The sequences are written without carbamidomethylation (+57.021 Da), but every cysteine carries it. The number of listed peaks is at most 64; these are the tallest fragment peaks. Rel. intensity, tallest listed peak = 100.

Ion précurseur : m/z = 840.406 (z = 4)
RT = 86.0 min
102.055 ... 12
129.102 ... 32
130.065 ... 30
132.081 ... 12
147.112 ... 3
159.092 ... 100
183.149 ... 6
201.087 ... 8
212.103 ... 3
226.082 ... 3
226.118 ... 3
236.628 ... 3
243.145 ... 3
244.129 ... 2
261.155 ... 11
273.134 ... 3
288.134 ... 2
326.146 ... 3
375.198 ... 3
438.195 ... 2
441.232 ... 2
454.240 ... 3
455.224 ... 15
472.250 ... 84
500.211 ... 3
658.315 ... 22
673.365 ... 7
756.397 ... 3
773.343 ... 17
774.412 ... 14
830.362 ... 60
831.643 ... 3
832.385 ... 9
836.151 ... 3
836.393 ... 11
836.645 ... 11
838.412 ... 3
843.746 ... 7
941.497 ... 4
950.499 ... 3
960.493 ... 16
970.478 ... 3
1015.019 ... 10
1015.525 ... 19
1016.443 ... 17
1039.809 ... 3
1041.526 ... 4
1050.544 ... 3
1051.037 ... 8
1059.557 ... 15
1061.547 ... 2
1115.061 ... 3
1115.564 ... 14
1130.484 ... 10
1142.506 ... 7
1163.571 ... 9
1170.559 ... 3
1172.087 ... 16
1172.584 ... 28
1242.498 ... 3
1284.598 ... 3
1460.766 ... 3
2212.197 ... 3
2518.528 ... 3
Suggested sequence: KVGTTWTWVGTNKPLTEEAENWGDGEPNNK
Probability correct: 99%
Mods: none
Calculated monoisotopic mass: 3357.5902 Da
Matched intensity: 81%
Cleavages seen: 16 of 29
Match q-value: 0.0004
From protein: Selectin L (SELL, F7E0Z9)
Location: 93-122
Matched peaks:
147.112 → y1 +K
261.155 → y2 +N
375.198 → y3 +N
472.250 → y4 +P
236.628 → y4++
658.315 → y6 +GE
773.343 → y7 +D
830.362 → y8 +G
1016.443 → y9 +W
1130.484 → y10 +N
673.365 → b6
774.412 → b7 +T
960.493 → b8 +W
1059.557 → b9 +V
950.499 → b17++
1015.019 → b18++ +E
1050.544 → b19++ +A
1115.061 → b20++ +E
1172.087 → b21++ +N
843.746 → b22+++ +W
129.102 → y1-H2O
243.145 → y2-H2O
244.129 → y2-NH3
454.240 → y4-H2O
455.224 → y4-NH3
500.211 → y9-NH3++
1242.498 → y11-NH3
756.397 → b7-H2O
941.497 → b17-H2O++
1041.526 → b19-H2O++
1163.571 → b21-NH3++
836.151 → parent-NH3++++
201.087 → int(EA)
212.103 → int(PN)
288.134 → int(TW)
326.146 → int(PNN)
441.232 → int(PLTE)
102.055 → imm(E)
159.092 → imm(W)
1015.525 → b18++ iso1
1051.037 → b19++ iso1
1172.584 → b21++ iso1

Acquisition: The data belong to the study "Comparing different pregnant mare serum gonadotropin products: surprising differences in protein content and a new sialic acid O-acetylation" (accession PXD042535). The sample was taken from Equus caballus. Sample conditions: material: pregnant mare serum gonadotropin product; product: company D. Proteolysis: trypsin. Instrument | Q Exactive.